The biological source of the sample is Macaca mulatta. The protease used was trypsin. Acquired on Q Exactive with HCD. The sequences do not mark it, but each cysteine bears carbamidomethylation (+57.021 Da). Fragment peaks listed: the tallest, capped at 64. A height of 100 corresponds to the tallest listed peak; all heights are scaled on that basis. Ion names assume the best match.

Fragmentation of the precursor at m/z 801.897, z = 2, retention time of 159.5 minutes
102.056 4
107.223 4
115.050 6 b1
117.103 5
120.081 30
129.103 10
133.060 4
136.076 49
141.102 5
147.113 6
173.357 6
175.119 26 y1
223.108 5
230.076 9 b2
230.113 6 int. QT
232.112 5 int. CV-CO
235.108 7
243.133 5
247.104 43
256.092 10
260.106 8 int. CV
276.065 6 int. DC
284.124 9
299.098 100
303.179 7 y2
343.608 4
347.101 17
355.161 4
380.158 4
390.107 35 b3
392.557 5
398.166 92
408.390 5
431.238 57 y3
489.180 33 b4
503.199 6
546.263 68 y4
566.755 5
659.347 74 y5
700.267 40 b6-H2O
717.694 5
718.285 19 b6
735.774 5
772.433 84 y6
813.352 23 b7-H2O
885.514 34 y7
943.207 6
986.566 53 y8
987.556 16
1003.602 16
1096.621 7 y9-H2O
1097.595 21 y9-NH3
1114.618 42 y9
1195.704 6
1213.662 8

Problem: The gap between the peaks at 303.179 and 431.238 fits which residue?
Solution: The step is 128.059; glutamine (Q) has residue mass 128.059 and matches it.

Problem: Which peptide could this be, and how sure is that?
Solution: (+43.01)-ADCVQTLLLDQQR (fairly confident, 85%); anything else (doubtful, 15%)

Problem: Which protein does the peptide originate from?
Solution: Serotransferrin (TF, F7DHR8), residues 613 to 625 (shared; other genes: 1).